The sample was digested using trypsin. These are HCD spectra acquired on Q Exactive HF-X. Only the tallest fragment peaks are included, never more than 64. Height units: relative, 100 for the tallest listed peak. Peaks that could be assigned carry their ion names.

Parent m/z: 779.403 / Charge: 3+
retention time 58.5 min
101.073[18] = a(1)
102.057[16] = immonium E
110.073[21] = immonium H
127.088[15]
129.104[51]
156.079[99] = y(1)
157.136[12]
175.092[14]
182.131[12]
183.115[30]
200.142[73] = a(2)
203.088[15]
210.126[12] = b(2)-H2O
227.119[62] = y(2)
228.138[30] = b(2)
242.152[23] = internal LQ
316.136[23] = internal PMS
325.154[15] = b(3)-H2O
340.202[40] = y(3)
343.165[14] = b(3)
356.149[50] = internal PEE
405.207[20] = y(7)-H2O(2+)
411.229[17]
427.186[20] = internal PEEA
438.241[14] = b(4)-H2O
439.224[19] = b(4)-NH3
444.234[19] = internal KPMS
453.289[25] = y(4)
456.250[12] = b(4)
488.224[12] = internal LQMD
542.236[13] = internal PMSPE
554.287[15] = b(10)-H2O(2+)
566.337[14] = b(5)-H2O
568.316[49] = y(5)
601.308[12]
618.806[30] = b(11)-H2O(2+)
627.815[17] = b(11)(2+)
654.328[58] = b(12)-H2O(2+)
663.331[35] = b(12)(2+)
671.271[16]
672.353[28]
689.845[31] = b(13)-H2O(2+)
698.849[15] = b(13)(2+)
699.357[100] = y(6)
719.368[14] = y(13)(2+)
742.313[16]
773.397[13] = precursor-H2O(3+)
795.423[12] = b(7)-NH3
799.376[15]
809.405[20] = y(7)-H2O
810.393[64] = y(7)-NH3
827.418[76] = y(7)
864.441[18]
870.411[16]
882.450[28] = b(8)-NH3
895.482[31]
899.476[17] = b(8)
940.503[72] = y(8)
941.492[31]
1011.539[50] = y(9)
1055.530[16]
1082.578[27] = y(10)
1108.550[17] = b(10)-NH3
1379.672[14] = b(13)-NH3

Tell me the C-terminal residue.
H, histidine.

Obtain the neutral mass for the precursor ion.
The expression (m/z − 1.00728) × 3 evaluates to 2335.187 Da.

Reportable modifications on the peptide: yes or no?
No, none.

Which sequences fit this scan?
QVDLKPMSPEEAALQMDLLAH (99%)

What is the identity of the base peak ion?
m/z 699.357: y(6), the last 6 residues (MDLLAH), charge 1+.

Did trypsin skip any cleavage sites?
None present.